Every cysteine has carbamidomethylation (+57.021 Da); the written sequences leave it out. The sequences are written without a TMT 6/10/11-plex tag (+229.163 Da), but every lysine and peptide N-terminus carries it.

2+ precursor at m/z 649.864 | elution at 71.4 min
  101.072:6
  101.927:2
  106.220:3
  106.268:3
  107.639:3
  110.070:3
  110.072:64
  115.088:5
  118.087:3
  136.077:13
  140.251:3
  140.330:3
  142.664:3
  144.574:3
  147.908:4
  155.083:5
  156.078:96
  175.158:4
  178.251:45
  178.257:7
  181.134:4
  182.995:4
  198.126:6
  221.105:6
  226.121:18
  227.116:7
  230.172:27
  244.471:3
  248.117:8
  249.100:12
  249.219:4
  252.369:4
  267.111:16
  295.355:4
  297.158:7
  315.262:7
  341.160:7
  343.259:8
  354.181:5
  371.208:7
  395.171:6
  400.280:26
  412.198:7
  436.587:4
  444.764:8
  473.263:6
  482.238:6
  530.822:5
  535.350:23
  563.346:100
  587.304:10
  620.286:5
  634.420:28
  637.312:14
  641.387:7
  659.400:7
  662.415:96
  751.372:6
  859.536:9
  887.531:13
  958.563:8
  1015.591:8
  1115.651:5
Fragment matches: immonium Q (101.072), immonium H (110.072), immonium Y (136.077), y1 (156.078), int(PQ-CO) (198.126), int(PQ) (226.121), intact tag (230.172), y2-NH3 (267.111), int(PQA) (297.158), a1 (315.262), y3 (341.160), b1 (343.259), int(PQAG) (354.181), y4-NH3 (395.171), b2 (400.280), y4 (412.198), int(PQAGQ) (482.238), a3 (535.350), b3 (563.346), y6-NH3 (620.286), a4 (634.420), y6 (637.312), b4 (662.415), a6 (859.536), b6 (887.531), b7 (958.563), b8 (1015.591)
Shortlist:
1. IGYVPQAGQH [0.99]
PTMs: only the fixed ones
Chemical formula: C56[13C]4H92N15[15N]O16
Calculated mass: 1297.6982 Da
Share of listed intensity explained: 74%
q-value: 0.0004
Neutral mass: 1297.713 Da
Order not fixed by the main ion series: P5-Q6

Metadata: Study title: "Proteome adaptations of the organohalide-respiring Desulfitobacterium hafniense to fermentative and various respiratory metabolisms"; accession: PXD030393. Sample species: Desulfitobacterium hafniense DCB-2. The sample: strain: DCB-2; material: cells; extract: OFF-Gel peptide fraction; fraction: 10. The digestion used trypsin. Spectra were acquired by HCD fragmentation; the instrument was Orbitrap Fusion Lumos.